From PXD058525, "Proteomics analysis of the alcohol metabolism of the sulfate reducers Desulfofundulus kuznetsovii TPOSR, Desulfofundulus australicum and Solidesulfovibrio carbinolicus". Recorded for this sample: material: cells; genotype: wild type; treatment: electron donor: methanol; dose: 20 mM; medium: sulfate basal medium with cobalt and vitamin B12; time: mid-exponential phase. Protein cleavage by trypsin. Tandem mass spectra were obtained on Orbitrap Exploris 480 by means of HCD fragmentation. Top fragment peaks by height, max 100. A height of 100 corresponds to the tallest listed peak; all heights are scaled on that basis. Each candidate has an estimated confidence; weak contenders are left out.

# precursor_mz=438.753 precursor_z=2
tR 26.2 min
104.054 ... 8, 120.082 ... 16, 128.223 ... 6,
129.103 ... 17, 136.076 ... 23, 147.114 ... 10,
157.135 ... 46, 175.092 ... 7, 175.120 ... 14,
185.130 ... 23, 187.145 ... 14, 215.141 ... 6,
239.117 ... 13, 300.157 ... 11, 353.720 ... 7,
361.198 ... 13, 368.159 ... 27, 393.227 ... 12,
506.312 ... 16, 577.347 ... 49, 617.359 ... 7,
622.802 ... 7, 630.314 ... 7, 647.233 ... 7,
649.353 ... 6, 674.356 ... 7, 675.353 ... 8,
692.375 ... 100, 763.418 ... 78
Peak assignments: y1 (175.12), y3 (393.23), y4 (506.31), y5 (577.35), y6 (692.38), y7 (763.42), b2 (185.13), b3 (300.16), y6-NH3 (675.35), a2 (157.14), imm. F (120.08)
Candidates:
1. IADALFAR [0.99]
PTMs: none
Formula: C40H65N11O11
Explained intensity: 66%
Bonds covered: 6 of 7
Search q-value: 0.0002
Neutral mass: 875.491 Da
Order not fixed by the main ion series: F6-A7